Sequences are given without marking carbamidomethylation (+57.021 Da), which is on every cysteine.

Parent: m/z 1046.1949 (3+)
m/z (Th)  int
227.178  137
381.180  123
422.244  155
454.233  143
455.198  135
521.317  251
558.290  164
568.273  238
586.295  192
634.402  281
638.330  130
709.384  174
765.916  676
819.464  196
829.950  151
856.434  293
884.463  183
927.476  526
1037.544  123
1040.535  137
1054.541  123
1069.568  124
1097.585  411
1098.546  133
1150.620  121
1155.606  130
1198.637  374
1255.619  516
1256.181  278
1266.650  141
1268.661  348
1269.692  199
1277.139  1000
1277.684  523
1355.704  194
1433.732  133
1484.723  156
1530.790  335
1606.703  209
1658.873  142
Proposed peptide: KIIMIGDGATDMEACPPADAFIGFGGNVIR (0.60)
Marked peaks: 558.290 [b_11(2+)], 1098.546 [b_11-17], 1150.620 [y_11], 1433.732 [y_14], 1530.790 [y_15], 1606.703 [b_15]

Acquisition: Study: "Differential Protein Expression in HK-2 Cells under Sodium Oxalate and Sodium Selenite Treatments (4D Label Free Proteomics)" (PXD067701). The specimen is from Homo sapiens. Proteins were cut into peptides with trypsin. The mass spectrometer used was Q Exactive, with HCD as the fragmentation method.